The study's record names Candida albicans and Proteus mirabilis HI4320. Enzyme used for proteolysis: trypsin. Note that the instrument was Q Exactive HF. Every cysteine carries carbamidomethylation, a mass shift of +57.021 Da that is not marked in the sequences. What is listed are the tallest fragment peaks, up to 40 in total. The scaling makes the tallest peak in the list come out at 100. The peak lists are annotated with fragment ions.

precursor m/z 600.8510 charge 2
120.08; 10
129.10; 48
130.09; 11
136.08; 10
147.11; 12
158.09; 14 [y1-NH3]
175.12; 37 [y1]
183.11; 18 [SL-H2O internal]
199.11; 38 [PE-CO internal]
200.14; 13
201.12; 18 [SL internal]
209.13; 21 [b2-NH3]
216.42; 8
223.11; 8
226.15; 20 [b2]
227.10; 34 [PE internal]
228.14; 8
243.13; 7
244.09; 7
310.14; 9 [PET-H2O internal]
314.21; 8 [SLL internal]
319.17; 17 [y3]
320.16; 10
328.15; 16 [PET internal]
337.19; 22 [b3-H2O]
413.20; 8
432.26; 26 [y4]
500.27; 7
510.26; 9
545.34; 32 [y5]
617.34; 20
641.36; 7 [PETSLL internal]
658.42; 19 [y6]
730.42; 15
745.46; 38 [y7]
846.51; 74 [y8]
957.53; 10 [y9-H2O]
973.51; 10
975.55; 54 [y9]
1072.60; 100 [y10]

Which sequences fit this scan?
KPETSLLLSGR (0.99)

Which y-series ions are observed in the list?
y1, y3, y4, y5, y6, y7, y8, y9 and y10.

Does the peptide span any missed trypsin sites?
It has none.

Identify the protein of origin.
Cystathionine beta-lyase (metC, B4F2Y6, Proteus mirabilis), residues 5 to 15.